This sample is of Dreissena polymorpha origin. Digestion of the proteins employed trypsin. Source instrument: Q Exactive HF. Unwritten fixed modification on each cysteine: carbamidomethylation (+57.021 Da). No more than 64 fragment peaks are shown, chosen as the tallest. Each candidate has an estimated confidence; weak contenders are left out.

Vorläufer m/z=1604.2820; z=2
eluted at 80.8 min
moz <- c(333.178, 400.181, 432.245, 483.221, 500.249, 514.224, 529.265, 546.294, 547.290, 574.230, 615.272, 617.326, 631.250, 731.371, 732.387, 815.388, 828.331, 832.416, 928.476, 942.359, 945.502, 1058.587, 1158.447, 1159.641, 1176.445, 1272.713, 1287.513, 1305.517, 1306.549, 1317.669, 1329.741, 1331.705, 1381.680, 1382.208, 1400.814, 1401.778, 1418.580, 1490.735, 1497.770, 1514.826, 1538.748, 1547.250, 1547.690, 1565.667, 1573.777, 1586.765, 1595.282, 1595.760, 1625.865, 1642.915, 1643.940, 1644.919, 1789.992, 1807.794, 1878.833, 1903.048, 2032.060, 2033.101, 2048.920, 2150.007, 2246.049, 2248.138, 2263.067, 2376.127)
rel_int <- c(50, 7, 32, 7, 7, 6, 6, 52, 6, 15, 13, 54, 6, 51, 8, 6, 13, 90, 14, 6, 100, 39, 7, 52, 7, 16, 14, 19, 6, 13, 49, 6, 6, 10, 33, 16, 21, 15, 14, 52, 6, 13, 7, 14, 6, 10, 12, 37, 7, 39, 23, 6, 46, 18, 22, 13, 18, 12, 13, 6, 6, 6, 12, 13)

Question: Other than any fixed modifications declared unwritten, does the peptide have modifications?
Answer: No, nothing to report.

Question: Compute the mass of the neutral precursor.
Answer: Taking the proton mass 1.00728 off the m/z and then multiplying by 2 gives 3206.549 Da.

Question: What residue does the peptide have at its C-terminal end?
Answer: K (lysine).

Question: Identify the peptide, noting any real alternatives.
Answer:
1. DLGCGAGGGTNSEEIFKNAGLTILTNANVDAK (high, 99%)

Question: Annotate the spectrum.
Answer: 333.178 (y3) | 400.181 (int(ANVD)) | 432.245 (y4) | 529.265 (y5-NH3) | 546.294 (y5) | 574.230 (b6) | 617.326 (y6) | 631.250 (b7) | 731.371 (y7) | 815.388 (y8-NH3) | 828.331 (b10-H2O) | 832.416 (y8) | 928.476 (y9-NH3) | 942.359 (b11-H2O) | 945.502 (y9) | 1058.587 (y10) | 1158.447 (b13-H2O) | 1159.641 (y11) | 1176.445 (b13) | 1272.713 (y12) | 1287.513 (b14-H2O) | 1305.517 (b14) | 1317.669 (y26^2) | 1329.741 (y13) | 1381.680 (y28^2) | 1418.580 (b15) | 1497.770 (y15-NH3) | 1514.826 (y15) | 1565.667 (b16) | 1595.282 (precursor-H2O^2) | 1595.760 (precursor-NH3^2) | 1625.865 (y16-NH3) | 1642.915 (y16) | 1789.992 (y17) | 1807.794 (b18) | 1878.833 (b19) | 1903.048 (y18) | 2048.920 (b21) | 2150.007 (b22) | 2246.049 (b23-NH3) | 2248.138 (y21) | 2263.067 (b23) | 2376.127 (b24)

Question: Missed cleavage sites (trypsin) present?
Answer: Cleavage was missed after K17, for a total of 1.

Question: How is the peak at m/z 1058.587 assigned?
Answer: The peak at m/z 1058.587 belongs to y10, i.e. the last 10 residues (ILTNANVDAK), charge 1+.

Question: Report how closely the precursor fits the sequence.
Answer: From the calculated m/z, 1604.2830, an error of -0.6 ppm follows.

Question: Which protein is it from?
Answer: Alpha-2-macroglobulin domain-containing protein (DPMN_187017, A0A9D4DPQ8), residues 198 to 229 (shared; other genes: 1).